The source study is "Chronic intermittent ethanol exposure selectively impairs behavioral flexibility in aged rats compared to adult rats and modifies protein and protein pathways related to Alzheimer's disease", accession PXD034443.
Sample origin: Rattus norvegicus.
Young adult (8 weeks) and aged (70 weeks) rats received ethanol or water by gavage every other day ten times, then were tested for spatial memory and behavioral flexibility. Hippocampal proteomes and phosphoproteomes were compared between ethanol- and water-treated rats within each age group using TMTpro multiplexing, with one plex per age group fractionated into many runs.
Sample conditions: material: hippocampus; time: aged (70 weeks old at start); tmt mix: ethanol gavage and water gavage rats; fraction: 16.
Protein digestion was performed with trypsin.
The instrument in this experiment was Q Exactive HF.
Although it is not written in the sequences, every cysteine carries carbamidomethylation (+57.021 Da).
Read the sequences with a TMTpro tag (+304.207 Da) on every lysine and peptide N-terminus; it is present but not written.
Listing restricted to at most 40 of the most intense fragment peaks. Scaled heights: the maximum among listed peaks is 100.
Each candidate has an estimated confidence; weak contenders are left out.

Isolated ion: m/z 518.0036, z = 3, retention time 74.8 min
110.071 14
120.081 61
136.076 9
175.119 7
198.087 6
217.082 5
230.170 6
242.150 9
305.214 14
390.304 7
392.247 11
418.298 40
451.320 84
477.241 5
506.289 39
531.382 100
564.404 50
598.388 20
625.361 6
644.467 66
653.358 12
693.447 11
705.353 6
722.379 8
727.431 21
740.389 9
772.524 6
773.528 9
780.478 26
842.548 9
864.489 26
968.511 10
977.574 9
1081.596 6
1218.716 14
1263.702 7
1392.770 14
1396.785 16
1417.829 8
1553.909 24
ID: ILLQSELK
ID confidence: 0.99
Matched intensity: 52% | Cleavages seen: 7 of 7 | Source protein: Rho-associated protein kinase 1 (Rock1, Q63644) | Order not shown by the fragments: none
Fragment annotation: 451.320: y1, 564.404: y2, 693.447: y3, 780.478: y4, 418.298: b1, 531.382: b2, 644.467: b3, 772.524: b4, 390.304: a1, 217.082: int SE, 242.150: int LQ, 305.214: tag ion